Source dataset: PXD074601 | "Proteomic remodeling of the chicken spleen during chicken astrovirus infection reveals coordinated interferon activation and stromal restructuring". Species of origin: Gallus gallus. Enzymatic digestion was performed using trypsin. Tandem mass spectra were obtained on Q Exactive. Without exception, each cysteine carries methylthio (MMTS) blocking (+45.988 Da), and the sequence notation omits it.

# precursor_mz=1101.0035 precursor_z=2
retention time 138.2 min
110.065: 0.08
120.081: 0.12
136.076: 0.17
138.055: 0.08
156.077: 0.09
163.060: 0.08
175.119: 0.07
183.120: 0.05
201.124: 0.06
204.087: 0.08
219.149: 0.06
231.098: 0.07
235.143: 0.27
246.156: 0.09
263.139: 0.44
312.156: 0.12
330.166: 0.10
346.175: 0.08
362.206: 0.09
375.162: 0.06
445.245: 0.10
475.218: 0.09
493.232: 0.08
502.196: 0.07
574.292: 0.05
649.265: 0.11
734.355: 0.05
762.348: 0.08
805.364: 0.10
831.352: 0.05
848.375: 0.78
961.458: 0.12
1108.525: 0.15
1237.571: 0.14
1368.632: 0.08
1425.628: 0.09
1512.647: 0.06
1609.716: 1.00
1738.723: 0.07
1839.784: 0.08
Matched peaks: y1 +R 175.119, y2 +A 246.156, y7 848.375, y8 +I 961.458, y9 +F 1108.525, y10 +E 1237.571, y12 +GM 1425.628, y13 +S 1512.647, y14 +P 1609.716, y14 2+ 805.364, y16 +TE 1839.784, b2 +VY 263.139, b3 +V 362.206, y7-NH3 831.352, b4-H2O 445.245, b5-H2O 574.292, a2 235.143, internal VT 201.124, internal TE 231.098, internal VTE-H2O 312.156, internal VTE 330.166, internal YVTE 493.232, internal PSGME 502.196, internal PSGMEF 649.265, F immonium 120.081, Y immonium 136.076
Candidates: {"VYVTEPSGMEFIPCQVEAR": 0.99}
Calculated mass: 2200.0003 Da
Precursor mass error: -3.6 ppm
Intensity explained: 82%
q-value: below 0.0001
Protein: Nucleoporin 210 (NUP210, A0A8V1A6M1)
Residues: 526-544
Species: Gallus gallus
Neutral mass: 2199.992 Da
Order not fixed by the main ion series: V1-Y2, T4-E5, G8-M9, P13-E17